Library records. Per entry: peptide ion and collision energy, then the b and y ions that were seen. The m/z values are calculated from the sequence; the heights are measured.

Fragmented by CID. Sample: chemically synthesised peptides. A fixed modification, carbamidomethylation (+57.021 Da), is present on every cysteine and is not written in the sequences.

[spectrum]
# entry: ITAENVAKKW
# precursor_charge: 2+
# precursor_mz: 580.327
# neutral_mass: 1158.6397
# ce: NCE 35
mz | intensity % | Ion
:-: | :-: | :-:
523.7851 | 100.0 | y_9(2+)
473.2613 | 99.2 | y_8(2+)
955.5571 | 66.4 | b_9
945.5153 | 61.0 | y_8
478.2822 | 52.4 | b_9(2+)
532.3242 | 51.0 | y_4
333.1921 | 50.1 | y_2
745.4355 | 44.4 | y_6
827.4622 | 29.2 | b_8
461.2871 | 28.8 | y_3
205.0972 | 26.6 | y_1
699.3672 | 25.5 | b_7
529.2617 | 25.3 | b_5
874.4781 | 24.8 | y_7
215.1390 | 22.3 | b_2
628.3301 | 20.5 | b_6
631.3926 | 17.5 | y_5
415.2187 | 12.4 | b_4
1046.5629 | 9.4 | y_9
373.2214 | 8.9 | y_6(2+)
316.2000 | 7.9 | y_5(2+)
437.7427 | 7.0 | y_7(2+)
414.2347 | 4.9 | b_8(2+)
286.1761 | 4.7 | b_3

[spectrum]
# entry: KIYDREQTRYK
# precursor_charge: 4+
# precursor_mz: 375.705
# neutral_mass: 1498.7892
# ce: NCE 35
mz | intensity % | Ion
:-: | :-: | :-:
457.9054 | 100.0 | y_10(3+)
629.8124 | 36.8 | y_9(2+)
548.2807 | 26.8 | y_8(2+)
490.7672 | 3.0 | y_7(2+)
467.2431 | 2.8 | b_7(2+)
348.1954 | 2.4 | y_5(2+)
567.3250 | 1.5 | y_4
403.2138 | 1.0 | b_6(2+)
520.2766 | 1.0 | b_4
310.1761 | 0.9 | y_2
412.7167 | 0.9 | y_6(2+)
147.1128 | 0.8 | y_1
365.8562 | 0.8 | y_8(3+)
466.2773 | 0.6 | y_3
677.3491 | 0.5 | b_10(2+)
284.1661 | 0.5 | y_4(2+)
226.1308 | 0.4 | b_5(3+)
338.6925 | 0.4 | b_5(2+)
275.4802 | 0.3 | y_6(3+)
405.2496 | 0.3 | b_3
595.8174 | 0.2 | b_9(2+)
242.1863 | 0.2 | b_2
695.3835 | 0.2 | y_5
345.5137 | 0.2 | b_8(3+)
517.7669 | 0.1 | b_8(2+)
233.6423 | 0.1 | y_3(2+)
824.4261 | 0.1 | y_6
805.4203 | 0.1 | b_6
269.1450 | 0.1 | b_6(3+)
260.6419 | 0.1 | b_4(2+)
232.4660 | 0.1 | y_5(3+)
155.5917 | 0.1 | y_2(2+)
676.3777 | 0.1 | b_5
686.3544 | 0.1 | y_10(2+)
203.1284 | 0.1 | b_3(2+)
933.4789 | 0.1 | b_7

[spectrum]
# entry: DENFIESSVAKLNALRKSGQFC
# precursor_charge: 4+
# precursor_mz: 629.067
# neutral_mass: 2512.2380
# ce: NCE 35
mz | intensity % | Ion
:-: | :-: | :-:
757.0634 | 100.0 | y_20(3+)
245.0768 | 9.6 | b_2
506.1881 | 8.2 | b_4
947.9938 | 5.8 | y_17(2+)
359.1198 | 5.5 | b_3
746.9063 | 4.2 | y_13(2+)
560.3068 | 3.8 | y_15(3+)
1004.5358 | 3.6 | y_18(2+)
883.4725 | 2.7 | y_16(2+)
839.9565 | 2.5 | y_15(2+)
796.4405 | 2.2 | y_14(2+)
719.0491 | 1.8 | y_19(3+)
498.2733 | 1.3 | y_13(3+)
647.3403 | 1.1 | y_11(2+)
531.2961 | 1.1 | y_14(3+)
326.1169 | 0.9 | y_2
598.2290 | 0.9 | y_5
596.6477 | 0.9 | b_16(3+)
441.7162 | 0.8 | y_7(2+)
726.3239 | 0.7 | y_6
995.5091 | 0.6 | y_8
894.4680 | 0.5 | b_16(2+)
730.0500 | 0.5 | b_20(3+)
687.3639 | 0.5 | b_19(3+)
533.7767 | 0.4 | y_9(2+)
724.3568 | 0.4 | b_13(2+)
179.0485 | 0.4 | y_1
474.5942 | 0.3 | y_12(3+)
639.3461 | 0.3 | b_17(3+)
882.4250 | 0.3 | y_7
835.3469 | 0.2 | b_7
394.2012 | 0.2 | y_10(3+)
511.1969 | 0.2 | y_4
816.4174 | 0.2 | b_15(2+)
356.1869 | 0.2 | y_9(3+)
454.1755 | 0.2 | y_3
619.2722 | 0.1 | b_5
1030.5422 | 0.1 | b_19(2+)
922.3788 | 0.1 | b_8
332.5079 | 0.1 | y_8(3+)
958.5154 | 0.1 | b_17(2+)
1021.4473 | 0.1 | b_9
1078.0701 | 0.1 | y_19(2+)
1066.5463 | 0.1 | y_9
1092.4844 | 0.1 | b_10
363.6656 | 0.1 | y_6(2+)
1180.5891 | 0.1 | y_10
1094.5715 | 0.1 | b_20(2+)
1293.6732 | 0.1 | y_11
1220.5793 | 0.1 | b_11
1199.6128 | 0.1 | y_21(2+)
1333.6635 | 0.1 | b_12
1492.8053 | 0.1 | y_13
1421.7682 | 0.1 | y_12
1678.9058 | 0.1 | y_15

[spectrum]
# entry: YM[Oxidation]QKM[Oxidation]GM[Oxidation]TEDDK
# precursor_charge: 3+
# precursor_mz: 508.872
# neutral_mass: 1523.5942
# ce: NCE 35
mz | intensity % | Ion
:-: | :-: | :-:
632.2382 | 100.0 | b_10(2+)
607.7550 | 46.4 | y_10(2+)
262.1397 | 38.2 | y_2
311.1060 | 17.4 | b_2
681.2727 | 15.5 | y_11(2+)
543.7257 | 13.0 | y_9(2+)
567.2595 | 9.2 | b_4
459.6795 | 8.1 | b_7(2+)
689.7516 | 5.5 | b_11(2+)
377.1667 | 3.9 | y_3
147.1128 | 3.6 | y_1
439.1646 | 3.4 | b_3
357.6511 | 2.2 | b_5(2+)
811.3138 | 2.1 | y_7
574.7247 | 1.8 | b_9(2+)
918.3518 | 1.5 | b_7
406.1606 | 1.3 | y_7(2+)
771.3164 | 1.2 | b_6
304.1321 | 1.1 | y_5(2+)
284.1334 | 0.9 | b_4(2+)
479.6783 | 0.9 | y_8(2+)
1086.4442 | 0.5 | y_9
754.2924 | 0.4 | y_6
958.3492 | 0.3 | y_8
189.0870 | 0.3 | y_3(2+)
714.2949 | 0.2 | b_5